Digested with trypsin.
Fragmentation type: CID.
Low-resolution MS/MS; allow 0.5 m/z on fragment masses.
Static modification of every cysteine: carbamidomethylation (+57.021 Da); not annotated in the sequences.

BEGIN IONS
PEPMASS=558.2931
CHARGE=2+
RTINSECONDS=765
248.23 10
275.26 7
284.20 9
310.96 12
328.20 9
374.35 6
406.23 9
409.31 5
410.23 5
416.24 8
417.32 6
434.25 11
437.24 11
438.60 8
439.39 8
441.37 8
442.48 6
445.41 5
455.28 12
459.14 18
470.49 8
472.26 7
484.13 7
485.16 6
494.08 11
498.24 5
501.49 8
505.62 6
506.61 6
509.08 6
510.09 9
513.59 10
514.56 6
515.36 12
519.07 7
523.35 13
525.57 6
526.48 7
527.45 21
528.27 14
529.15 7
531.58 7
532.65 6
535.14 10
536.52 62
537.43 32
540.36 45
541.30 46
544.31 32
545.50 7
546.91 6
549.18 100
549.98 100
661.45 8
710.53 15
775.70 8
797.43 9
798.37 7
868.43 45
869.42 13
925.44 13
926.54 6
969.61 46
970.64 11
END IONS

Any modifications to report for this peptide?
Reportable modification: yes; cyclisation to pyroglutamate on the N-terminus.

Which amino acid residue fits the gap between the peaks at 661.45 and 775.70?
Delta = 114.25; match: asparagine (N) (residue mass 114.04).

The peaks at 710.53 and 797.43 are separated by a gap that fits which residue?
Gap of 86.90 observed, consistent with residue mass 87.03 for serine (S).

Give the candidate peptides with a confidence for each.
(-17.03)-QQTNVRSATK
How sure: 95%

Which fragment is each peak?
248.23 (y2); 406.23 (y4); 437.24 (b4-H2O); 455.28 (b4); 549.18 (p-H2O 2+); 661.45 (y6); 710.53 (b6); 775.70 (y7); 797.43 (b7); 868.43 (b8); 869.42 (b8 iso1); 969.61 (b9); 970.64 (b9 iso1)

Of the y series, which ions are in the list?
y2, y4, y6 and y7.

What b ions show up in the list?
b4, b6, b7, b8 and b9.

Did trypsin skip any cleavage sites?
1, after R6.